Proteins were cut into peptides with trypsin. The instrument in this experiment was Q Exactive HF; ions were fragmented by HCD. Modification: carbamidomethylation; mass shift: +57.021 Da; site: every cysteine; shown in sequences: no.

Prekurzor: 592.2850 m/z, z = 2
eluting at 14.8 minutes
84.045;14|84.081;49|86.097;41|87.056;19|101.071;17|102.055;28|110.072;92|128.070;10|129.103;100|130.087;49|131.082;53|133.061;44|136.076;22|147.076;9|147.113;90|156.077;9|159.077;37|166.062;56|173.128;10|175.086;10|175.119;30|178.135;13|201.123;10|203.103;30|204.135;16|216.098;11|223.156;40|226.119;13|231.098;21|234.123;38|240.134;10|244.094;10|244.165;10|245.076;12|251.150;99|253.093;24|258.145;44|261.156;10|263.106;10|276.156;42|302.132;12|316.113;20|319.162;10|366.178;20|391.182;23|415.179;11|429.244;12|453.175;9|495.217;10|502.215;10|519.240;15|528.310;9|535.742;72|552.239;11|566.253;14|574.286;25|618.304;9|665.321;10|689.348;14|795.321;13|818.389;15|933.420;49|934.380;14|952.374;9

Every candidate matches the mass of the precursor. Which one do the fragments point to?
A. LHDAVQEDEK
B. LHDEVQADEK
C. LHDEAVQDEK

Answer C: LHDEAVQDEK.

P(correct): 99%
Assignments:
- E-H2O immonium, 84.05
- K-NH3 immonium, 84.08
- L/I immonium, 86.10
- Q immonium, 101.07
- E immonium, 102.06
- H immonium, 110.07
- y1-H2O, 129.10
- y1-NH3, 130.09
- y1, 147.11
- int(QD-CO), 216.10
- a2, 223.16
- int(QD), 244.09
- int(DE), 245.08
- b2, 251.15
- int(HD), 253.09
- y2-H2O, 258.15
- y2, 276.16
- int(DEA), 316.11
- b3, 366.18
- y3, 391.18
- int(DEAV), 415.18
- int(HDEA), 453.18
- b4, 495.22
- y4-NH3, 502.22
- y4, 519.24
- y9++, 535.74
- b5, 566.25
- y5, 618.30
- b6, 665.32
- y6, 689.35
- y7, 818.39
- y8, 933.42